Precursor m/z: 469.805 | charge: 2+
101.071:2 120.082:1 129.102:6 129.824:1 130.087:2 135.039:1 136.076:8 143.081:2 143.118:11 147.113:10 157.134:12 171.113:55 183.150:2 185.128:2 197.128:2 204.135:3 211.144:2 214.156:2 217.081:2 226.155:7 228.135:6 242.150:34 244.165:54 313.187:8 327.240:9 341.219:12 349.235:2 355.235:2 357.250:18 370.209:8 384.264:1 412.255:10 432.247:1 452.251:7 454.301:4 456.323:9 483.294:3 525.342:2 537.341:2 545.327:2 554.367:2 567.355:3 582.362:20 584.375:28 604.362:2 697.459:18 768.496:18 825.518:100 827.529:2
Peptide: IGAIQVLPK [50%]; else LGAIQVLPK [50%]
The sequence fits with Ile and with Leu.
Peaks accounted for for the first candidate:
- imm. Q, 101.07
- y1-H2O, 129.10
- y1-NH3, 130.09
- a2, 143.12
- y1, 147.11
- AI-CO internal, 157.13
- b2, 171.11
- LP-CO internal, 183.15
- AI internal, 185.13
- LP internal, 211.14
- a3, 214.16
- y2-H2O, 226.16
- QV internal, 228.14
- b3, 242.15
- y2, 244.17
- AIQ internal, 313.19
- a4, 327.24
- IQV internal, 341.22
- y6(2+), 349.24
- b4, 355.24
- y3, 357.25
- GAIQ internal, 370.21
- AIQV internal, 412.26
- IQVL internal, 454.30
- y4, 456.32
- b5, 483.29
- a6, 554.37
- y5-NH3, 567.36
- b6, 582.36
- y5, 584.38
- y6, 697.46
- y7, 768.50
- y8, 825.52

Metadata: Organism: Mus musculus. Proteins were cut into peptides with trypsin. Mass spectrometer used: Q Exactive.